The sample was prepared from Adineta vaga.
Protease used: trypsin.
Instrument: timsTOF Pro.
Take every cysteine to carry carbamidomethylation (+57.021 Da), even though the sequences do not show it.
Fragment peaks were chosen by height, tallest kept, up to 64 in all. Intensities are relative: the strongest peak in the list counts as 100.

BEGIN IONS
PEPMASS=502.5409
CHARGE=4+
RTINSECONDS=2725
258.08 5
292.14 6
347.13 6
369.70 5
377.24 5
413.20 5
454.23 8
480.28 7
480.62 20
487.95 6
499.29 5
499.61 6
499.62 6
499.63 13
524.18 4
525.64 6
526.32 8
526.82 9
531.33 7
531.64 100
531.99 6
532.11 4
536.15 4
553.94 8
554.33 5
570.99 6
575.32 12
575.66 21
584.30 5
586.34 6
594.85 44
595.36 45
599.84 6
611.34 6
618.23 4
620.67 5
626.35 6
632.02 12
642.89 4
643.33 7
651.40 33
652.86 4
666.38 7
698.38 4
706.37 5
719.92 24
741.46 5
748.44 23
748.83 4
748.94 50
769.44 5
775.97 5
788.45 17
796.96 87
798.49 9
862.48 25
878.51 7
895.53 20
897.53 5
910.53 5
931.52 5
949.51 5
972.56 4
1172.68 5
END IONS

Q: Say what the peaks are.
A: 531.33 -> y5, 741.46 -> y7, 798.49 -> y8, 895.53 -> y9, 526.32 -> y10 2+, 594.85 -> y11 2+, 651.40 -> y12 2+, 719.92 -> y13 2+, 480.28 -> y13 3+, 748.44 -> y14 2+, 499.29 -> y14 3+, 796.96 -> y15 2+, 531.64 -> y15 3+, 862.48 -> y16 2+, 575.32 -> y16 3+, 632.02 -> y18 3+, 706.37 -> b7, 878.51 -> y9-NH3, 586.34 -> y11-NH3 2+, 642.89 -> y12-NH3 2+, 788.45 -> y15-NH3 2+, 499.62 -> y14 3+ M+1, 526.82 -> y10 2+ M+1, 575.66 -> y16 3+ M+1, 595.36 -> y11 2+ M+1

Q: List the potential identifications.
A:
1. IGIMPGHIHRPGPIGIVSR, firm